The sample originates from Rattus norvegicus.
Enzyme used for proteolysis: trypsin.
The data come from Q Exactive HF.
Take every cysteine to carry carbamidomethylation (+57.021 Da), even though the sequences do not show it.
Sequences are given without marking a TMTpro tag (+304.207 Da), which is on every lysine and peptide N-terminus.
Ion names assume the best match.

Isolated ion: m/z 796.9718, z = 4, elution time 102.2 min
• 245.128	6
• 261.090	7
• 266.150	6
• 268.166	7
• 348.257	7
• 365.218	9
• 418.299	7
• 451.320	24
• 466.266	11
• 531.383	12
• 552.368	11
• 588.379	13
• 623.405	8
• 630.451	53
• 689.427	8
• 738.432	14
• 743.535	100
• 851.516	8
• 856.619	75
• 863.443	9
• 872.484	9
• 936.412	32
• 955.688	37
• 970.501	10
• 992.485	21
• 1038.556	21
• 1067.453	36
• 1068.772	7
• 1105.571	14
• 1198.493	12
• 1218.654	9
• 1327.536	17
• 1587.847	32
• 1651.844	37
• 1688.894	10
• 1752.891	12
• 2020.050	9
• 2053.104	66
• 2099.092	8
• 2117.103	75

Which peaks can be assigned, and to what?
743.535 (b4), 2117.103 (y17), 856.619 (b5), 2053.104 (y17-64), 630.451 (b3), 955.688 (b6), 1651.844 (y12), 1587.847 (y12-64), 451.320 (y1), 588.379 (y2), 1752.891 (y13), 531.383 (b2), 466.266 (PPAVT internal), 1688.894 (y13-64), 365.218 (PPAV internal), 2020.050 (y16), 2099.092 (y17-18), 689.427 (y3), 268.166 (PAV internal), 1068.772 (b7), 418.299 (b1), 266.150 (PPA internal)

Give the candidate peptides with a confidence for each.
1. LLVILVIPPAVTPGTDQLGM[Oxidation]FTHK | 98%
Likely co-fragmented peptide: DEEEEMMEVLLDATK [z=3] - 552.368 (y2), 623.405 (y3), 738.432 (y4), 851.516 (y5), 936.412 (b5), 1067.453 (b6), 1198.493 (b7), 1327.536 (b8)